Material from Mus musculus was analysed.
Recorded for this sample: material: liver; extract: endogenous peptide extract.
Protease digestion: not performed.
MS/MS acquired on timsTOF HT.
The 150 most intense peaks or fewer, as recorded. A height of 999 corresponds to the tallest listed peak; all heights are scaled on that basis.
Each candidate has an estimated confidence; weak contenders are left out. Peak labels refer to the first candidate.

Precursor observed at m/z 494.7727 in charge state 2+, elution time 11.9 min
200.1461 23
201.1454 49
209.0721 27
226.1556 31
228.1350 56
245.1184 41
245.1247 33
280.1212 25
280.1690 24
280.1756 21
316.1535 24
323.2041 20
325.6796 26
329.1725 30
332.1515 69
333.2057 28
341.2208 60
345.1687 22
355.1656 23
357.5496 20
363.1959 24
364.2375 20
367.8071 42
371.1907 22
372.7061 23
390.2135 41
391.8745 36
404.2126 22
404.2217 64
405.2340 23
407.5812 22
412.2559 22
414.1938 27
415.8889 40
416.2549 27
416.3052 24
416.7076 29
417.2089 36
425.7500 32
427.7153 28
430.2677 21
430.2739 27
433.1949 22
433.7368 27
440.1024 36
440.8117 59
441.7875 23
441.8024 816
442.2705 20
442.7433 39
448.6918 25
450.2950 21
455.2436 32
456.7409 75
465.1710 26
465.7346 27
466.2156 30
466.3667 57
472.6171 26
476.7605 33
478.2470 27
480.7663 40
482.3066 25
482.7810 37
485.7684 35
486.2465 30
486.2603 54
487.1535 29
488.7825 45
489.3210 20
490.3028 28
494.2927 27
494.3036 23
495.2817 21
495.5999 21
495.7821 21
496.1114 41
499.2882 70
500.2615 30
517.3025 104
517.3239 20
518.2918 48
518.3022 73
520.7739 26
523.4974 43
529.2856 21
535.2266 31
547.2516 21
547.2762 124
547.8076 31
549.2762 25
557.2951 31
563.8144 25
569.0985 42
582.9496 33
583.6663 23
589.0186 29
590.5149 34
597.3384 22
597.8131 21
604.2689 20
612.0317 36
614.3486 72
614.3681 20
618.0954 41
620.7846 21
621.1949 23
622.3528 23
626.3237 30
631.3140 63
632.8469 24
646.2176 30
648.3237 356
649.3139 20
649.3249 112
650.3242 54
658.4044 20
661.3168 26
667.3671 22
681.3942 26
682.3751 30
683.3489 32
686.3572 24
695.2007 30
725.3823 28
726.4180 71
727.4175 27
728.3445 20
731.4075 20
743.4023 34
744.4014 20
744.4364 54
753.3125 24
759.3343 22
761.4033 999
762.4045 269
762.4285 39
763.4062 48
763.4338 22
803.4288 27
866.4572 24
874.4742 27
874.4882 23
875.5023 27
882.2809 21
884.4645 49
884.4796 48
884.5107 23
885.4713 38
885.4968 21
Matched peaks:
228.1350 → b2
245.1184 → y2
316.1535 → y6-NH3^2+
323.2041 → b3-H2O
332.1515 → y3
341.2208 → b3
430.2677 → internal LTKS
442.2705 → b4
485.7684 → parent-H2O^2+
486.2603 → parent-NH3^2+
547.2762 → y5
648.3237 → y6
649.3249 → y6 isotope
650.3242 → y6 2nd isotope
726.4180 → b7-H2O
727.4175 → b7-H2O isotope
743.4023 → y7-H2O
744.4014 → y7-H2O isotope
744.4364 → b7
761.4033 → y7
762.4045 → y7 isotope
763.4062 → y7 2nd isotope
874.4882 → y8
Sequence: NILTKSSPE
Assignment confidence: firm
Modifications: none; Error: +7.2 ppm; Matched intensity: 35%; Bonds covered: 6 of 8; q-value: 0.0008; From protein: Retinoid-inducible serine carboxypeptidase (Scpep1, Q920A5); Protein positions: 271-279; Stretches of unproven order: K5-S6, P8-E9